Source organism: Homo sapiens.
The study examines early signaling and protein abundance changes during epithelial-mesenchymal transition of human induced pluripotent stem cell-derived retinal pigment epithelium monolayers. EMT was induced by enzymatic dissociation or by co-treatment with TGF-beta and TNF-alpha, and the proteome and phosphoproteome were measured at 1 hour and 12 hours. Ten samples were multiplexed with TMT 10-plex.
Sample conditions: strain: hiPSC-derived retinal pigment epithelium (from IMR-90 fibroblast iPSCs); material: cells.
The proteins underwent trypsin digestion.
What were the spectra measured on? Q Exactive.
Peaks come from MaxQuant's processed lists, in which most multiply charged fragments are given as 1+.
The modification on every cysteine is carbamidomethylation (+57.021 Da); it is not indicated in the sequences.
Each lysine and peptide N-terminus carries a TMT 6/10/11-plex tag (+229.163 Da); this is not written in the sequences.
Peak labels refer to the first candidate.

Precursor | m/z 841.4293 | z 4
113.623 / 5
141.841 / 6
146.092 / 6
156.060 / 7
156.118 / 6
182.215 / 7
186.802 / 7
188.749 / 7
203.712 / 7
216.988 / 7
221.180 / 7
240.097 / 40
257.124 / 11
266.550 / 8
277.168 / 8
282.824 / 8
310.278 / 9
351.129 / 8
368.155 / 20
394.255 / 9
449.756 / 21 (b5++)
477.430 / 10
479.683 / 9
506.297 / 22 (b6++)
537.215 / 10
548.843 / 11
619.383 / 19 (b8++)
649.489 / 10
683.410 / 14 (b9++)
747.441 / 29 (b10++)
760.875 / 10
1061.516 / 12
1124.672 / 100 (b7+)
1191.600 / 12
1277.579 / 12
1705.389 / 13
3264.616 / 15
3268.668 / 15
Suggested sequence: RQQQQLLIQQQQQQQQQQTQQNHMS [90%]
Formula: C134[13C]4H229N48[15N]O47S
Calculated monoisotopic mass: 3361.6861 Da
Mass error: +0.6 ppm
Cleavages seen: 6 of 24
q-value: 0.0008
Species: Homo sapiens